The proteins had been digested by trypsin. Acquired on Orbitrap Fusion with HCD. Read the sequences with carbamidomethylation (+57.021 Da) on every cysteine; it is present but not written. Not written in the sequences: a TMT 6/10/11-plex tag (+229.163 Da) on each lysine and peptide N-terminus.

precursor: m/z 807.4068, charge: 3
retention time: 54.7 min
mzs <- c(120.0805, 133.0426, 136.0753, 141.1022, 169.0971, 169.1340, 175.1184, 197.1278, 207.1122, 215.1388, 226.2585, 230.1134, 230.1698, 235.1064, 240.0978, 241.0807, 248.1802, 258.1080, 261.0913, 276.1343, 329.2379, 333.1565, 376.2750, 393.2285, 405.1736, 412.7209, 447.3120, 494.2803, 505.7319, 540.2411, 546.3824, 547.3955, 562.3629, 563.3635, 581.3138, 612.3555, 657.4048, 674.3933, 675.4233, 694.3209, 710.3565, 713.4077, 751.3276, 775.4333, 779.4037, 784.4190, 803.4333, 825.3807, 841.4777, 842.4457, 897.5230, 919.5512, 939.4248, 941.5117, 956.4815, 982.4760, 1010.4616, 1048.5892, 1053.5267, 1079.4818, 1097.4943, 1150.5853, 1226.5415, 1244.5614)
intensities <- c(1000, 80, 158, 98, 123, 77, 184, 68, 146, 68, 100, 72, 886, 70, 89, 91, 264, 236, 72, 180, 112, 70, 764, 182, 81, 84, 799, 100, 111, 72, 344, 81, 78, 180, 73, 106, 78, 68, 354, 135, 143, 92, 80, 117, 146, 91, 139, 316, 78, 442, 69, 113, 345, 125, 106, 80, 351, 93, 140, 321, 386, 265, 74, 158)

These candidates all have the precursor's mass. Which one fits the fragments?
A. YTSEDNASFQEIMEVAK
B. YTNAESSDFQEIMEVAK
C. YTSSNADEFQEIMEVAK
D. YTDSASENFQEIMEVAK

YTSEDNASFQEIMEVAK, candidate A.

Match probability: 0.99
Peak annotations:
120.0805	Imm-F
136.0753	Imm-Y
207.1122	internal-SF-CO
230.1134	internal-QE-CO
230.1698	intact tag
235.1064	internal-SF
240.0978	internal-QE-H2O
258.1080	internal-QE
261.0913	internal-ME
276.1343	internal-FQ
376.2750	y1
393.2285	b1
405.1736	internal-FQE
447.3120	y2
494.2803	b2
546.3824	y3
581.3138	b3
675.4233	y4
710.3565	b4
825.3807	b5
919.5512	y6
939.4248	b6
1010.4616	b7
1048.5892	y7
1079.4818	b8-H2O
1097.4943	b8
1226.5415	b9-H2O
1244.5614	b9